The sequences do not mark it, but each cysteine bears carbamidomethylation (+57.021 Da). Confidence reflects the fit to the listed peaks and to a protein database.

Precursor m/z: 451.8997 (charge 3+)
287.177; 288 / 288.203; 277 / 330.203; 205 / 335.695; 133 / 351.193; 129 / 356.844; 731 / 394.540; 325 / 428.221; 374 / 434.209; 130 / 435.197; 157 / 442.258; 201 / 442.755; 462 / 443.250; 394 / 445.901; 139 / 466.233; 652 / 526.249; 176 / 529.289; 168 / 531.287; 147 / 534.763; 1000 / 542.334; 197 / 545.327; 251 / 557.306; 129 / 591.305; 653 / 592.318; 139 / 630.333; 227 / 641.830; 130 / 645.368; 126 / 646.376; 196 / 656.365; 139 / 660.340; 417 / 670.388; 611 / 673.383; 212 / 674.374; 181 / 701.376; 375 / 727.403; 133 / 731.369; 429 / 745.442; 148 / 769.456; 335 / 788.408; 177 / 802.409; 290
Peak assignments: 287.177 [y4++] | 466.233 [y7++] | 534.763 [y8++] | 356.844 [y8+++] | 591.305 [y9++] | 394.540 [y9+++] | 641.830 [y10++] | 428.221 [y10+++] | 526.249 [y8-NH3++] | 445.901 [parent-H2O+++]
Peptide: ATLHNEDELRR, very strong
PTMs: none; Monoisotopic mass: 1352.6797 Da; Explained intensity: 39%; Backbone bonds with an ion: 5 of 10; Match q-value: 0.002; Protein: DNA ligase (ligA, Q1D0P7); Residues: 360-370; Protein's organism: Myxococcus xanthus; Measured neutral mass: 1352.677 Da; Order not fixed by the main ion series: N5-D7, E8-R11

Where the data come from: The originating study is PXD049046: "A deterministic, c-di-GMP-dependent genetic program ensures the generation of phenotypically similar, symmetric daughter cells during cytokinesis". The material is from Myxococcus xanthus. Protein cleavage by trypsin. Spectra from Orbitrap Exploris 480, fragmentation method HCD.